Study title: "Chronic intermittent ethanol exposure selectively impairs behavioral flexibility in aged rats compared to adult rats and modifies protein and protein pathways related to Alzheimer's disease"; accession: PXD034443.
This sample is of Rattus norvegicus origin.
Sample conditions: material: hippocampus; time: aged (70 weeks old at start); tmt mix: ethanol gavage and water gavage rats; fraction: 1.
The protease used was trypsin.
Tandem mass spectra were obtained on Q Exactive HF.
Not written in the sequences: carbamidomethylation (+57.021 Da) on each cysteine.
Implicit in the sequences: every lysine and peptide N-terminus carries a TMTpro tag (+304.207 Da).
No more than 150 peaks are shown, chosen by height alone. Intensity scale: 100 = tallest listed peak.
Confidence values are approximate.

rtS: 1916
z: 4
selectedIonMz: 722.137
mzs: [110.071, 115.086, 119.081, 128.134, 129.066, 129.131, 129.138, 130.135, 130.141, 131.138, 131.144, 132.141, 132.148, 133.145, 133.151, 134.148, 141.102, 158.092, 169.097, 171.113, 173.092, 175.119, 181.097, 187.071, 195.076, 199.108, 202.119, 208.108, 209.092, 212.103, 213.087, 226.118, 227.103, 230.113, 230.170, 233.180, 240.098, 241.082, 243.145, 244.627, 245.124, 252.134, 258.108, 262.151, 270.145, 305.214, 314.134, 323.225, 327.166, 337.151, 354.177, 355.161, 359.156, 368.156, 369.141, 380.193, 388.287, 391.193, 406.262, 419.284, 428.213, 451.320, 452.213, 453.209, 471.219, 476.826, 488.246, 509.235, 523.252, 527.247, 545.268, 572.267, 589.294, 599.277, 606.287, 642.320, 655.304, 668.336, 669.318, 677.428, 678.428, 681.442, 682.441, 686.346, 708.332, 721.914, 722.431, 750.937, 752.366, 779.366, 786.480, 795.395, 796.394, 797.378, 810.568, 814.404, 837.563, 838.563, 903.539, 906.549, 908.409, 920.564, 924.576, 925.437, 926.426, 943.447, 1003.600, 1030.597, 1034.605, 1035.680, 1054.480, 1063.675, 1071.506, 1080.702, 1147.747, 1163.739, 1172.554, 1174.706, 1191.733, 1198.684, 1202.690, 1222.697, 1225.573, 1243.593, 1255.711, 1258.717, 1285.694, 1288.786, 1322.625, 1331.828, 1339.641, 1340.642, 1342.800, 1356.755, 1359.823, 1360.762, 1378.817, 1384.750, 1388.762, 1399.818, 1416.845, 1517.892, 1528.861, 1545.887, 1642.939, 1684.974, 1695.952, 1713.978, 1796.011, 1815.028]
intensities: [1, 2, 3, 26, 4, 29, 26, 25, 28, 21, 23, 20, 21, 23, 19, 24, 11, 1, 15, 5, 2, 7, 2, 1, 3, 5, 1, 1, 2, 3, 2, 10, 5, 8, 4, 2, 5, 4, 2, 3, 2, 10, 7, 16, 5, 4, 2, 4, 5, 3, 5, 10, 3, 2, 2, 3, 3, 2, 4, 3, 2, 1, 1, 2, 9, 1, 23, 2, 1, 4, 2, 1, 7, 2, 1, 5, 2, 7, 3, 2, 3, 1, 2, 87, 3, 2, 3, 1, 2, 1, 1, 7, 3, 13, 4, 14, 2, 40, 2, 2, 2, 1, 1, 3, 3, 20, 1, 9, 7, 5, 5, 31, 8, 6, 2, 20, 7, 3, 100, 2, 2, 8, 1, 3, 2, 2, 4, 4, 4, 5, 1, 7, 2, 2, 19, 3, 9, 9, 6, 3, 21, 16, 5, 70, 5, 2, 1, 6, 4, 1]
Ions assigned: 175.119: y1 +R; 262.151: y2 +S; 391.193: y3 +E; 488.246: y4 +P; 244.627: y4 2+; 589.294: y5 +T; 686.346: y6 +P; 814.404: y7 +Q; 943.447: y8 +E; 1071.506: y9 +Q; 1172.554: y10 +T; 1243.593: y11 +A; 1340.642: y12 +P; 406.262: b1 +T; 838.563: b2 +K; 1063.675: b4 +PQ; 1191.733: b5 +Q; 1288.786: b6 +P; 1359.823: b7 +A; 1416.845: b8 +G; 1545.887: b9 +E; 1642.939: b10 +P; 1713.978: b11 +A; 1815.028: b12 +T; 158.092: y1-NH3; 245.124: y2-NH3; 471.219: y4-NH3; 572.267: y5-NH3; 668.336: y6-H2O; 669.318: y6-NH3; 797.378: y7-NH3; 925.437: y8-H2O; 926.426: y8-NH3; 1054.480: y9-NH3; 527.247: y9-H2O 2+; 1225.573: y11-H2O; 1322.625: y12-H2O; 1174.706: b5-NH3; 1342.800: b7-NH3; 1399.818: b8-NH3; 1528.861: b9-NH3; 1695.952: b11-H2O; 810.568: a2; 1035.680: a4; 1163.739: a5; 1331.828: a7; 1517.892: a9; 129.066: internal AG; 141.102: internal PA-CO; 169.097: internal PA; 171.113: internal PT-CO; 173.092: internal AT; 181.097: internal PT-H2O; 187.071: internal GE; 199.108: internal PT; 202.119: internal TQ-CO; 209.092: internal EP-H2O; 212.103: internal TQ-H2O; 226.118: internal PQ; 227.103: internal EP; 230.113: internal TQ; 240.098: internal QE-H2O; 252.134: internal PAT-H2O; 258.108: internal QE; 270.145: internal PAT; 314.134: internal PES; 327.166: internal QPT; 337.151: internal EQP-H2O; 354.177: internal PQQ; 355.161: internal EQP; 359.156: internal TQE; 452.213: internal PAGEP; 523.252: internal PAGEPA; 655.304: internal PATQEQ; 786.480: internal KPQQ; 305.214: tag ion; 128.134: reporter; 129.131: reporter; 129.138: reporter; 130.135: reporter; 130.141: reporter; 131.138: reporter; 131.144: reporter; 132.141: reporter; 132.148: reporter; 133.145: reporter; 133.151: reporter; 134.148: reporter
Top hit: TKPQQPAGEPATQEQPTPESR (99%)
Mods: only the fixed ones | Chemical formula: C111[13C]14H203N31[15N]4O42 | Share of listed intensity explained: 85% | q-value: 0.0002 | Source protein: Rabphilin-3A (Rph3a, P47709) | Protein's organism: Rattus norvegicus | Precursor neutral mass: 2884.519 Da